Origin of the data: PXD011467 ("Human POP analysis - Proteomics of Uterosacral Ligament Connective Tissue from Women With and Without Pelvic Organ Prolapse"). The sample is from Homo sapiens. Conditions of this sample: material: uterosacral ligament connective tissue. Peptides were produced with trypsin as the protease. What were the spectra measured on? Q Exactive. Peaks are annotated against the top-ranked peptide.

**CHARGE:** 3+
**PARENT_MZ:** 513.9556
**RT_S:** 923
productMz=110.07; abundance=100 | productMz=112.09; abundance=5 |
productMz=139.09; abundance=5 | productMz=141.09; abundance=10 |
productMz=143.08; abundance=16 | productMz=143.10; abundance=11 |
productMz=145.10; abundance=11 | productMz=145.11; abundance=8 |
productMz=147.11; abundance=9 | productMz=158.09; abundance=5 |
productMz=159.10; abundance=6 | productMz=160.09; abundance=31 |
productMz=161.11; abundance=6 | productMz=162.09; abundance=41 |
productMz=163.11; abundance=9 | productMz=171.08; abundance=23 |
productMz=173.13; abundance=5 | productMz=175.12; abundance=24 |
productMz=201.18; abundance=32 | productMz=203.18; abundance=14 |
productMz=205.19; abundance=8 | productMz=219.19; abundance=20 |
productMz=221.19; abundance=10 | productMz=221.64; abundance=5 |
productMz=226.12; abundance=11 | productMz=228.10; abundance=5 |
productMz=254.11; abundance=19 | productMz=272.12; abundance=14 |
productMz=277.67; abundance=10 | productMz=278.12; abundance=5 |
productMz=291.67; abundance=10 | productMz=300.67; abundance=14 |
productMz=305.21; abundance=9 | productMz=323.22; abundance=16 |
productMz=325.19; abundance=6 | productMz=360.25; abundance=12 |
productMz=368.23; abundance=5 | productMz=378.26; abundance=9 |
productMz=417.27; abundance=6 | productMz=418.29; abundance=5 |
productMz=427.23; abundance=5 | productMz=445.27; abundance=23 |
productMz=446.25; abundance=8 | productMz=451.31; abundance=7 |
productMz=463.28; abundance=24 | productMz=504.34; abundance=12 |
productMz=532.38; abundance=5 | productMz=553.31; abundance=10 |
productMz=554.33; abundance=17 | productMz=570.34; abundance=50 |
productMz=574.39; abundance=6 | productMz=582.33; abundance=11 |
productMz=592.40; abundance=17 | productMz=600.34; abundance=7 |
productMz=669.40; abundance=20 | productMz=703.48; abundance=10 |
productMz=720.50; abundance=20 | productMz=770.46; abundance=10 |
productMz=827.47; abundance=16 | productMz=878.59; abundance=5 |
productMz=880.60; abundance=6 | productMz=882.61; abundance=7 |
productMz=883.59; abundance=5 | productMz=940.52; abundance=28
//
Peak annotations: y(1) at 175.12 | y(6) at 570.34 | y(7) at 669.40 | y(8) at 770.46 | y(9) at 827.47 | y(10) at 940.52 | b(2) at 463.28 | b(3) at 600.34 | b(3)++ at 300.67 | y(1)-NH3 at 158.09 | y(6)-NH3 at 553.31 | b(2)-H2O at 445.27 | b(3)-H2O at 582.33 | b(3)-H2O++ at 291.67 | b(6)-H2O++ at 427.23 | a(1) at 378.26 | internal P[Oxidation]G-CO at 143.08 | internal P[Oxidation]G at 171.08 | internal GPA at 226.12 | internal P[Oxidation]GT-H2O at 254.11 | internal P[Oxidation]GT at 272.12 | internal VGPA at 325.19 | imm(H) at 110.07 | imm(R-NH3) at 112.09
Interpretation: [iTRAQ8plex]-TGHP[Oxidation]GTVGPAGIR (prob. 0.90)
Theoretical neutral mass: 1538.8472 Da
Intensity explained: 51%
Cleavages seen: 7 of 12
From protein: Collagen alpha-2(I) chain (COL1A2, P08123)
Position in protein: 1068-1080
Order not shown by the fragments: T1-G2, G8-I12